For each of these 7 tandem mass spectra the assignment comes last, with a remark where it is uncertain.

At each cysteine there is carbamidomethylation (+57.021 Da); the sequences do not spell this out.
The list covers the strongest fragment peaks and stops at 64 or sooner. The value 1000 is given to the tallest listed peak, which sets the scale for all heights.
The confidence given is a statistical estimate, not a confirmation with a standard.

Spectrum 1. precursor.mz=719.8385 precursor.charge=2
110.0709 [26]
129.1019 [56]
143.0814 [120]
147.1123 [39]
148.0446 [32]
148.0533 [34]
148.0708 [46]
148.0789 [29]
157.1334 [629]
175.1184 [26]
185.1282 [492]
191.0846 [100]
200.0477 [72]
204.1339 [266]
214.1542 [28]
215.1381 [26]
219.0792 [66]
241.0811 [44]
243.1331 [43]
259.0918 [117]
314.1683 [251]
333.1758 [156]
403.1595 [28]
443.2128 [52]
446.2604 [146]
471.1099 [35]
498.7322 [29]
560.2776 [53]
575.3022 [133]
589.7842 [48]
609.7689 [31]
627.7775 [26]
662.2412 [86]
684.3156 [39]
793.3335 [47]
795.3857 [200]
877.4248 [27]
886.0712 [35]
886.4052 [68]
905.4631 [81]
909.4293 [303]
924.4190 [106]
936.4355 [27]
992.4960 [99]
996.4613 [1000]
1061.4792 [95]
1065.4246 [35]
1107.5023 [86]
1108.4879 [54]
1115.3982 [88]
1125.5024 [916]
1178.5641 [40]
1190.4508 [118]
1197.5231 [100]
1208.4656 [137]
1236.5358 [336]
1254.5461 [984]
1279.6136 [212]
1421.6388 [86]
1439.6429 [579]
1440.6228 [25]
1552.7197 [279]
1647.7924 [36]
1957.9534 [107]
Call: no peptide assigned

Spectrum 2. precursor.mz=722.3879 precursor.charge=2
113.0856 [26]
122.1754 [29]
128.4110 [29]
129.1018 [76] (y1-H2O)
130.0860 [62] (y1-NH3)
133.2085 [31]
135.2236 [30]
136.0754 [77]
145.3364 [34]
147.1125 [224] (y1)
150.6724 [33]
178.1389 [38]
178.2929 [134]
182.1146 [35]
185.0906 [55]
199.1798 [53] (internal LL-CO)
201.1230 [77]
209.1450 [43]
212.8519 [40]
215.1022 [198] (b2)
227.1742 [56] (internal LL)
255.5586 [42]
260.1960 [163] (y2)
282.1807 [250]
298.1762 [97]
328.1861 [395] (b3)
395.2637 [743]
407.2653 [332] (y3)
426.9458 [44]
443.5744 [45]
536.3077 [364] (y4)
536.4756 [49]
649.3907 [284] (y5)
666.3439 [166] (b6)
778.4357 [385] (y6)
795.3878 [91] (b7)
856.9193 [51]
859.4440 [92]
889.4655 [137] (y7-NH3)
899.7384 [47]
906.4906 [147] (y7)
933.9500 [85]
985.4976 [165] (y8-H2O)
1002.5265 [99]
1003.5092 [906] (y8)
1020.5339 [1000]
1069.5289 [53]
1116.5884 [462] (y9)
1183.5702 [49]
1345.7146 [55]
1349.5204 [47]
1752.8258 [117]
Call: VDLLN[Ammonia-loss]QEIEFLK
ID confidence: about even, 50%

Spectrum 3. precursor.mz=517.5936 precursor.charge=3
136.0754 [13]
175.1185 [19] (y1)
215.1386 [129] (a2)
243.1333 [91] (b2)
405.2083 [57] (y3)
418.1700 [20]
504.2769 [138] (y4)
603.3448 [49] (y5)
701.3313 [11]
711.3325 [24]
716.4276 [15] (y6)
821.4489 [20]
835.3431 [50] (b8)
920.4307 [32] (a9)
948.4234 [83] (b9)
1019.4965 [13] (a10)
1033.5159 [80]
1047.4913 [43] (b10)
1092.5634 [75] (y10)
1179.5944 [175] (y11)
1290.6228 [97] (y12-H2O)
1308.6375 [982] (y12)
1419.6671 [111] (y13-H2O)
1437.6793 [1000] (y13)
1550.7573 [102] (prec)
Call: IEESPGAELVVTER + a sodium ion in place of a proton (+21.982 Da) (site open)
ID confidence: highly likely, 90%
Organism: Mus musculus

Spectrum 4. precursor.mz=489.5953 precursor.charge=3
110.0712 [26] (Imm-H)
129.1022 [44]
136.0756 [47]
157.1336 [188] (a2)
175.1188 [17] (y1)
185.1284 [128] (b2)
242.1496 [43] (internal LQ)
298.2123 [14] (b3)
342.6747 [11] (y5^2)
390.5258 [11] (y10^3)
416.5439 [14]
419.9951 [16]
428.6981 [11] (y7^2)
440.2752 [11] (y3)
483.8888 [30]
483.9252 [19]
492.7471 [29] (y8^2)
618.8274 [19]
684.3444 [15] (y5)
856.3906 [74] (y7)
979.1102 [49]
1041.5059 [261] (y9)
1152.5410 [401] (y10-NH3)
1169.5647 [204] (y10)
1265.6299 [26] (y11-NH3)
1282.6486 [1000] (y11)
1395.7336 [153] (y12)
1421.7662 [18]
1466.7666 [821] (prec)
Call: ALLQGKGDS[Formyl]EHKR
ID confidence: highly likely, 85%
Modifications: formylation on S9; Intensity explained: 93%; Organism: Mus musculus

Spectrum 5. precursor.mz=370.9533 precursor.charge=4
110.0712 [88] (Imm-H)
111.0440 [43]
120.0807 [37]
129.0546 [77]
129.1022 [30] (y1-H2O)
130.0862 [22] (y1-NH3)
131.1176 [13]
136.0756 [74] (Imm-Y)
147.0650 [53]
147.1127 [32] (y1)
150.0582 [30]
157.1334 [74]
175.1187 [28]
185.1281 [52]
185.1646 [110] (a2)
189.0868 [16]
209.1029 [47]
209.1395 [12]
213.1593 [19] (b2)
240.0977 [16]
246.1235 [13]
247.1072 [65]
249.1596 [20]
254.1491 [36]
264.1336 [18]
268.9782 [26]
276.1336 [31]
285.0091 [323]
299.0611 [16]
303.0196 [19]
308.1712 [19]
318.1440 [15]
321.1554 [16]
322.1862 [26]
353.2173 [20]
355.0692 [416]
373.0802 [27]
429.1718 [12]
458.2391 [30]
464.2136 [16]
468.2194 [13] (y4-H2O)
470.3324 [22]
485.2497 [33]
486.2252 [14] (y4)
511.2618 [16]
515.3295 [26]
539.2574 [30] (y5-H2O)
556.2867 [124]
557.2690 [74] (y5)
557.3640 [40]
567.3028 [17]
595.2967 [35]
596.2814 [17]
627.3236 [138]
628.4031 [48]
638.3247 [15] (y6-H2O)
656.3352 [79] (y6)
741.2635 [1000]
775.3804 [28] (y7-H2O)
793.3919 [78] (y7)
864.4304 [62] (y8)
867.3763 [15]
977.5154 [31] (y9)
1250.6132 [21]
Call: VIQYLAHVAS[Formyl]SHK
ID confidence: about even, 45%
Competing matches: VIQYLAHVASS[Formyl]HK (about even, 45%)
The peaks do not settle the modification site.

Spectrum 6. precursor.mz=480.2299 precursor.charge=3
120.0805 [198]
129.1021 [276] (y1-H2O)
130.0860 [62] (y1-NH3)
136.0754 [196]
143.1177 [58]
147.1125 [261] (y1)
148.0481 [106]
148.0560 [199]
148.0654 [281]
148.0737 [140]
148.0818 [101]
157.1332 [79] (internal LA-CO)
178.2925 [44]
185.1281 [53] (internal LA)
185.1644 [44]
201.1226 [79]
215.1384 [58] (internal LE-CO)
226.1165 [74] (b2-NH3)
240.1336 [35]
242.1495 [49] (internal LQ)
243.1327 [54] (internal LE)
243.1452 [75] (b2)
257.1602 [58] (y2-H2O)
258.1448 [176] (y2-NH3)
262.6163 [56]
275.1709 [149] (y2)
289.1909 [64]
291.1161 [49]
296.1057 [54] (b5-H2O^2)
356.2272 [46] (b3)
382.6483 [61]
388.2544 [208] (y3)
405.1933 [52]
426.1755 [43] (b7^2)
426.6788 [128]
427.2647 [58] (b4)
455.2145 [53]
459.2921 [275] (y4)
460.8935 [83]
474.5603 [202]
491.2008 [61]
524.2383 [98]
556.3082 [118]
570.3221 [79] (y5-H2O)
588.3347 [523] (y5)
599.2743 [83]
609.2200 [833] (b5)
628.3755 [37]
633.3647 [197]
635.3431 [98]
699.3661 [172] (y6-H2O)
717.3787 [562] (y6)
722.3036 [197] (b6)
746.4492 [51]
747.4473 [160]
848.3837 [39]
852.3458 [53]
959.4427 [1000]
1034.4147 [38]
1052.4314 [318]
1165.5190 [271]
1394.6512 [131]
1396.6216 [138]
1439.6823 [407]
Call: NKLAELEEALQK and an iron(III) ion in place of three protons (+52.911 Da), position not fixed by the fragments
ID confidence: highly likely, 90%
Organism: Homo sapiens

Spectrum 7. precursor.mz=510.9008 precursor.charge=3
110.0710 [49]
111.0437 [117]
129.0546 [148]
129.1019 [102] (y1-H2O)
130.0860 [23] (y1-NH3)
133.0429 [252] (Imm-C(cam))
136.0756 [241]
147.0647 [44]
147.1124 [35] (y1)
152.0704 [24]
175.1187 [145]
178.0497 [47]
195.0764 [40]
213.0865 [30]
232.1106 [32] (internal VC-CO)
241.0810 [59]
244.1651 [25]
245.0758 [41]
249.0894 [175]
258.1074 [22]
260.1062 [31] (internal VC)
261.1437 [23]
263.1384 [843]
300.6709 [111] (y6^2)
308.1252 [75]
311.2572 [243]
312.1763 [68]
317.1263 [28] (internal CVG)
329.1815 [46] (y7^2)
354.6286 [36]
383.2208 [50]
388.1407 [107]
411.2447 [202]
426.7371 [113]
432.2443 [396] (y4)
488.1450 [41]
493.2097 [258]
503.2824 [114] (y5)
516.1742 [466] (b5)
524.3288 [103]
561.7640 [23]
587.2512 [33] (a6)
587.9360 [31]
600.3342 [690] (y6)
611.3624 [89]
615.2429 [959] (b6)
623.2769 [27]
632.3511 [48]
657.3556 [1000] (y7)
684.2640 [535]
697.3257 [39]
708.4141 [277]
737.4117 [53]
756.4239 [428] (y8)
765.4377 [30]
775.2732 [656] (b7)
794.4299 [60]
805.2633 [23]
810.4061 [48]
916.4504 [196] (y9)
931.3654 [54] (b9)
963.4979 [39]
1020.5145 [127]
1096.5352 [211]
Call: M[Oxidation]AD[Dehydrated]EAVCVGPAPTSK
ID confidence: about even, 60%
Competing matches: M[Oxidation]ADE[Dehydrated]AVCVGPAPTSK (less likely, 25%)
The peaks do not settle the modification site.
Organism: Mus musculus

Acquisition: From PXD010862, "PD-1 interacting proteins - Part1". Origin (species): Mus musculus. Proteolysis: trypsin. MS used: Orbitrap Fusion Lumos. Multiply charged fragments may be listed at their singly charged m/z, since the data were charge-deconvoluted.